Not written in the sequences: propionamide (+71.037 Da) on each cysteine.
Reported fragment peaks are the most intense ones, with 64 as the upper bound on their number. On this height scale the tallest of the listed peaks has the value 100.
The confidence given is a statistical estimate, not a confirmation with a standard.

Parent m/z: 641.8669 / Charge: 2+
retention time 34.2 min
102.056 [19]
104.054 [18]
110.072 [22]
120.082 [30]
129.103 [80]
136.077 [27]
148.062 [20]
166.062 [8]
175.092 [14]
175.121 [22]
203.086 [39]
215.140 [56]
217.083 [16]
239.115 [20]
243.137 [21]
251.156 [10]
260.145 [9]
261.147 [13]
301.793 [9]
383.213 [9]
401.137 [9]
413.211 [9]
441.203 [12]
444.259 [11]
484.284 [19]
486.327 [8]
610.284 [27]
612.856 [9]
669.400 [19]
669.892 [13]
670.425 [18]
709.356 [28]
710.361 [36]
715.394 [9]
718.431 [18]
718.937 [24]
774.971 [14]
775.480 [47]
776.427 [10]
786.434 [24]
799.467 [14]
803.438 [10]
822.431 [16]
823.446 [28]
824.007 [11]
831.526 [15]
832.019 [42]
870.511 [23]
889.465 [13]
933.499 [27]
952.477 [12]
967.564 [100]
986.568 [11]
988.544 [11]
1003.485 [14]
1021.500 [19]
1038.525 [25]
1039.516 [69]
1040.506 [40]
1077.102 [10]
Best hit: MAIPAEILTAPR [99%]
Mods: none; Chemical formula: C57H99N15O16S; Monoisotopic mass: 1281.7115 Da; Matched intensity: 22%; Protein: HDIG domain-containing protein (SAMN02745219_01308, A0A1M6EWS4); Residues: 272-283; Residues whose order the peaks leave open: M1-A2, T9-P11
Peak assignments: 102.056 [E immonium] | 104.054 [M immonium] | 175.092 [a2] | 175.121 [y1] | 203.086 [b2] | 444.259 [y4] | 484.284 [y9 2+] | 670.425 [y6] | 799.467 [y7] | 870.511 [y8] | 967.564 [y9]

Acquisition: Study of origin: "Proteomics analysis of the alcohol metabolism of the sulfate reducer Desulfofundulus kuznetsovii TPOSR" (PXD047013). Sample: Desulfofundulus sp. TPOSR. The sample: strain: TPOSR (DSM 110707); genome: GCF_011393055.1; material: cells; treatment: lactate (20 mM) as electron donor; time: mid-exponential phase. Enzymatic digestion was performed using trypsin. The measurements used Orbitrap Exploris 480 as the mass spectrometer and HCD for fragmentation.